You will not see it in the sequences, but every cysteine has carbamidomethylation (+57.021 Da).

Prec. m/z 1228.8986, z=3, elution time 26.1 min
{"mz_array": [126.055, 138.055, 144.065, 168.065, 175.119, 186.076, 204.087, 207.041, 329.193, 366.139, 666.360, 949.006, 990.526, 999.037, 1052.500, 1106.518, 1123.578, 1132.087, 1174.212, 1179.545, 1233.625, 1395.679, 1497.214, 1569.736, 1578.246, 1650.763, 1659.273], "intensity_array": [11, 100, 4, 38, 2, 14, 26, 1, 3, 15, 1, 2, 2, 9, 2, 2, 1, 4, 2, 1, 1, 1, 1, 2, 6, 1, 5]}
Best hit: unknown

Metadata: The specimen is from Homo sapiens. The study examines the configurations (dimers versus heterotetramer) and functions of the calprotectin subunits S100A8 and S100A9 in inflammatory bowel disease. Stool from patients with active IBD was used for co-immunoprecipitation with S100A8 or S100A9 antibodies to define their protein interaction partners, and size-exclusion fractions of stool and recombinant proteins were analysed by LC-MS/MS. The proteins underwent trypsin digestion. Instrument: Orbitrap Eclipse; fragmentation: HCD.